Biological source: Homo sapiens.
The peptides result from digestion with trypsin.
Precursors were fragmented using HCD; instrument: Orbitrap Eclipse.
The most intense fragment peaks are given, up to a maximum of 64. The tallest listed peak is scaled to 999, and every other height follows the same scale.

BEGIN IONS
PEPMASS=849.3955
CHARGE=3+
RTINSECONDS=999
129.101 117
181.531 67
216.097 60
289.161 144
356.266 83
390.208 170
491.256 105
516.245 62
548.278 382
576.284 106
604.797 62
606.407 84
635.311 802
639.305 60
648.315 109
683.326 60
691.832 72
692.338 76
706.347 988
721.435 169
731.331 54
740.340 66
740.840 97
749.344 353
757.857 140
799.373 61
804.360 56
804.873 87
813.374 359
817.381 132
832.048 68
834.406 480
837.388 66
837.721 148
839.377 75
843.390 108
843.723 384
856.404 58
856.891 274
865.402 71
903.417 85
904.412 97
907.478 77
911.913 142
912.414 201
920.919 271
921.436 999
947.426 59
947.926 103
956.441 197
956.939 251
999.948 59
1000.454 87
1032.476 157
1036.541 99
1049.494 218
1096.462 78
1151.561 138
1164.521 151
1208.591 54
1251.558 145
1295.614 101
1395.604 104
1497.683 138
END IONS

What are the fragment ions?
- int(QS), 216.10
- y3, 289.16
- b3, 356.27
- y4, 390.21
- y5, 491.26
- y11-H2O 2+, 516.25
- y6, 548.28
- b10 2+, 576.28
- b11 2+, 604.80
- b5, 606.41
- y7, 635.31
- b12-H2O 2+, 639.31
- b12 2+, 648.32
- b13 2+, 691.83
- b13 2+ isotope, 692.34
- y8, 706.35
- b6, 721.44
- b14-H2O 2+, 740.34
- b14-H2O 2+ isotope, 740.84
- b14 2+, 749.34
- b15-H2O 2+, 804.36
- b15 2+, 813.37
- y9-NH3, 817.38
- y9, 834.41
- precursor-H2O 3+, 843.39
- precursor-NH3 3+, 843.72
- b16 2+, 856.89
- y10-H2O, 903.42
- y10-NH3, 904.41
- b17-H2O 2+, 911.91
- b17-NH3 2+, 912.41
- b17 2+, 920.92
- y10, 921.44
- b18-H2O 2+, 947.43
- b18-NH3 2+, 947.93
- b18 2+, 956.44
- b18 2+ isotope, 956.94
- b19 2+, 999.95
- b19 2+ isotope, 1000.45
- y11-NH3, 1032.48
- b9, 1036.54
- y11, 1049.49
- b10, 1151.56
- y12, 1164.52
- b11, 1208.59
- y13, 1251.56
- b12, 1295.61
- y15, 1395.60
- b14, 1497.68

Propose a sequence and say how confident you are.
KVKHLDGEEDGSSDQSQASGTTGGR
Match probability: 0.99

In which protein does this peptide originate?
Melanoma-associated antigen D2 (MAGED2, Q9UNF1), residues 179 to 203.

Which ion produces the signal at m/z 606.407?
At m/z 606.407: b5, corresponding to the first 5 residues (KVKHL), charge 1+.